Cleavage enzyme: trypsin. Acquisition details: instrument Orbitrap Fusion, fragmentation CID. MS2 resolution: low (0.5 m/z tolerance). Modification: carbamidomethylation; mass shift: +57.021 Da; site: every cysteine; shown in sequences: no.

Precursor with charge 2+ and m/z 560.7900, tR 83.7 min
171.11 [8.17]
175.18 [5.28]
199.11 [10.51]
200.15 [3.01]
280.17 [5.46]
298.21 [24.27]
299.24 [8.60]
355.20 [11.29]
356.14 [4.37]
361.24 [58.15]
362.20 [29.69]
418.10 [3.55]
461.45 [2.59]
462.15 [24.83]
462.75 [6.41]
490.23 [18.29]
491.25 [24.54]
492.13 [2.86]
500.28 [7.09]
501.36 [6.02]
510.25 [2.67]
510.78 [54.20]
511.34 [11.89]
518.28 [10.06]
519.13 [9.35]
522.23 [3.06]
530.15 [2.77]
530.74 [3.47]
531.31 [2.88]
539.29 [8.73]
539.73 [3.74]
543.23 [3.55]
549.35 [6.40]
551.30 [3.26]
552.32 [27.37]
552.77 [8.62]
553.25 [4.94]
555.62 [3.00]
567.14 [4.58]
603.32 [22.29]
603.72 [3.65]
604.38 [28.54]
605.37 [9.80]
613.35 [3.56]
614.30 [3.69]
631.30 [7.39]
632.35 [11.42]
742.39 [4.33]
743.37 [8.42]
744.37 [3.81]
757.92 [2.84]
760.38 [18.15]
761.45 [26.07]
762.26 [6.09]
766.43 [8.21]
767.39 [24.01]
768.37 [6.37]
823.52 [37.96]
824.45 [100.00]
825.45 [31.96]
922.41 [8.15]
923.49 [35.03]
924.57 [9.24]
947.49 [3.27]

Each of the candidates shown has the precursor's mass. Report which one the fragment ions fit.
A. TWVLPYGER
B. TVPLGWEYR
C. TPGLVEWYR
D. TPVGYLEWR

TPVGYLEWR, labeled D.

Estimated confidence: confident
What each peak is:
361.24: y(2)
823.52: y(6)
298.21: b(3)
603.32: y(4)
490.23: y(3)
760.38: b(7)
355.20: b(4)
199.11: b(2)
518.28: b(5)
766.43: y(5)
171.11: a(2)
922.41: y(7)
631.30: b(6)
500.28: b(5)-H2O
280.17: b(3)-H2O
175.18: y(1)
742.39: b(7)-H2O
613.35: b(6)-H2O
510.25: y(8)++